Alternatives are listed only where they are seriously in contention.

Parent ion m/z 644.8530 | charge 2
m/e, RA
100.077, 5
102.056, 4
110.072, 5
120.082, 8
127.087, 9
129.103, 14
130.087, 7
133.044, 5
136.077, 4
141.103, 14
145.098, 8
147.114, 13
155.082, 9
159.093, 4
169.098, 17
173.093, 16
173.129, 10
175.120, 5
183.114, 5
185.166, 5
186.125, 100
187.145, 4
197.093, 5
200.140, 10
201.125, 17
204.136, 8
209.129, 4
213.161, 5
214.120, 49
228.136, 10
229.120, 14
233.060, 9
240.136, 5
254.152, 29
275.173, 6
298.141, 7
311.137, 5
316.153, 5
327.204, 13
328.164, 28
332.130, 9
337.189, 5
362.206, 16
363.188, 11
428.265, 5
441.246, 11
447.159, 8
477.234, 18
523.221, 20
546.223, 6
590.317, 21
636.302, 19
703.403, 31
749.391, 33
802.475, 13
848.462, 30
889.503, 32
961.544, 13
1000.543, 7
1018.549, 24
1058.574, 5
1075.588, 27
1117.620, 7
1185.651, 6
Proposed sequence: NVNLVLLC[+57.0215]SEK
Assignment confidence: almost certain, 99%
PTMs: carbamidomethylation on C8 | Theoretical neutral mass: 1287.6857 Da | Mass error: +4.5 ppm | Explained intensity: 50% | Backbone bonds with an ion: 8 of 10 | Organism: Homo sapiens | Order taken from the database: N1-V2, S9-E10
Labelled peaks: 102.056 -> immonium E | 129.103 -> y1-18 | 130.087 -> y1-17 | 133.044 -> immonium C(cam) | 147.114 -> y1 | 185.166 -> internal-LV-28 | 186.125 -> a2 | 197.093 -> b2-17 | 200.140 -> internal-NL-28 | 213.161 -> internal-LV | 214.120 -> b2 | 228.136 -> internal-NL | 311.137 -> b3-17 | 327.204 -> internal-VNL | 328.164 -> b3 | 363.188 -> y3 | 441.246 -> b4 | 523.221 -> y4 | 636.302 -> y5 | 749.391 -> y6 | 848.462 -> y7 | 961.544 -> y8 | 1075.588 -> y9

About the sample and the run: The biological source of the sample is Homo sapiens. Sample details: method: Q Exactive, LC-MS/MS. Protease used: trypsin. For these spectra the fragmentation method was HCD.